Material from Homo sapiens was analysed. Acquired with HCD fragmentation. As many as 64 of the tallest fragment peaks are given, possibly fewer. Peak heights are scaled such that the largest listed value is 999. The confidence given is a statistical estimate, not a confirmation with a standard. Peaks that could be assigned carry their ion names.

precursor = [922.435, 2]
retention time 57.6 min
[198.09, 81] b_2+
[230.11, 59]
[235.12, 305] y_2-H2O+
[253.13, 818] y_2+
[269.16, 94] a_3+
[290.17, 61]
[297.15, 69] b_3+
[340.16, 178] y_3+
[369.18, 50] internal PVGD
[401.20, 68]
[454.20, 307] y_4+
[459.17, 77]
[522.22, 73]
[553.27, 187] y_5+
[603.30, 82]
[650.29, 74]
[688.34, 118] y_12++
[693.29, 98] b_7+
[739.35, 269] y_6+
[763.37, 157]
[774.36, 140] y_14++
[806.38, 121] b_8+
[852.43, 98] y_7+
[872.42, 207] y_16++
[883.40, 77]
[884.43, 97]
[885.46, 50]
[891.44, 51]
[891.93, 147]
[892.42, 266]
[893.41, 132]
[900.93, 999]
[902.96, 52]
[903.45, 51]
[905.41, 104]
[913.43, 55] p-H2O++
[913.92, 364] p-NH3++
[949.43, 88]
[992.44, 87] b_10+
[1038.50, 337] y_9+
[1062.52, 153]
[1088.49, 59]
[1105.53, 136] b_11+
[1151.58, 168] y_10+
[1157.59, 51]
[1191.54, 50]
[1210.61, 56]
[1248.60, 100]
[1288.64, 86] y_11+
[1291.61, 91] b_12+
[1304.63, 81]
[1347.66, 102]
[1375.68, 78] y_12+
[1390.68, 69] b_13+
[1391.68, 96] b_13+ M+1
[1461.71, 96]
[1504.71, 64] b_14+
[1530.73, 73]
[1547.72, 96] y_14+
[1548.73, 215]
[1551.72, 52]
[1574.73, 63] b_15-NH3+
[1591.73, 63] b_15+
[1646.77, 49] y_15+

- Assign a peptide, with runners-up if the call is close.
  {"[Carbamyl]-GPVGDSHLGEIWVNSPH": 0.99}

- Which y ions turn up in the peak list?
  y2, y3, y4, y5, y6, y7, y9, y10, y11, y12, y14, y15 and y16.

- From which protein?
  Disco-interacting protein 2 homolog B (DIP2B, Q9P265), residues 1383 to 1399.

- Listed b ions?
  b2, b3, b7, b8, b10, b11, b12, b13, b14 and b15.